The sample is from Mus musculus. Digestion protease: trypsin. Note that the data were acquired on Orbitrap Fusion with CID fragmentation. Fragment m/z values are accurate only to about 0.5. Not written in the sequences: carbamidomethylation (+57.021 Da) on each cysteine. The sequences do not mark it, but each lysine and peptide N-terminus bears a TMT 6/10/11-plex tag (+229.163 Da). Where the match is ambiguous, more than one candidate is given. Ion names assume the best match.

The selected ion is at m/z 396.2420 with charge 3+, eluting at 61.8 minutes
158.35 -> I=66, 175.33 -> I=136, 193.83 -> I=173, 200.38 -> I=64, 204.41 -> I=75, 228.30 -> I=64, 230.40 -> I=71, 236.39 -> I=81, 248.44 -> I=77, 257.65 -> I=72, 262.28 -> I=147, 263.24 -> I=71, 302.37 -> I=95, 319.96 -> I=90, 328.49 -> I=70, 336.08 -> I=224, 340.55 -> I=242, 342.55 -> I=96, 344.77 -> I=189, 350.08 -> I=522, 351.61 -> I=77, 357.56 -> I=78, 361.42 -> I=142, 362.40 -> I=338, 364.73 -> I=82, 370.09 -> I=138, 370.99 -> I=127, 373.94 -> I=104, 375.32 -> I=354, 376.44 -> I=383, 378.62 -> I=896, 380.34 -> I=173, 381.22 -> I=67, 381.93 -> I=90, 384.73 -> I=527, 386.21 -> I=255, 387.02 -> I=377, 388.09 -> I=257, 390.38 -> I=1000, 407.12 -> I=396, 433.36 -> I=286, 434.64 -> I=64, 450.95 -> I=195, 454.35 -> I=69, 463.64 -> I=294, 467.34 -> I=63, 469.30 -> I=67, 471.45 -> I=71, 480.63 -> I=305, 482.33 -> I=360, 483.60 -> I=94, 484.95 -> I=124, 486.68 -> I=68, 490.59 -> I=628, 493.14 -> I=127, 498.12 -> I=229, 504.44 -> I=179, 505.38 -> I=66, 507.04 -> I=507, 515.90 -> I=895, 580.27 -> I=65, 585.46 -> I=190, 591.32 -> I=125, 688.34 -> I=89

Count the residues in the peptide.
It has 8 residues.

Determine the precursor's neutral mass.
Computed: 1185.704 Da. Method: (m/z − 1.00728) × 3.

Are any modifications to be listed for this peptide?
None to report.

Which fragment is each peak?
175.33: y1 +R, 262.28: y2 +S, 375.32: y3 +L, 504.44: y4 +E, 591.32: y5 +S, 688.34: y6 +P, 344.77: y6 2+, 386.21: b1 +R, 193.83: b1 2+, 342.55: b4 2+ +LPS, 407.12: b5 2+ +E, 463.64: b6 2+ +L, 507.04: b7 2+ +S, 471.45: a2, 390.38: precursor-H2O 3+, 505.38: y4 iso1

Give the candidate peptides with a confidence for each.
RLPSELSR (99%)

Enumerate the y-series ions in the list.
y1, y2, y3, y4, y5 and y6.

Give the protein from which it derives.
Cytokine receptor-like factor 1 (Crlf1, Q9JM58), residues 85 to 92.

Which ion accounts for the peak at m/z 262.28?
What appears at m/z 262.28 is y2, namely the last 2 residues (SR), charge 1+.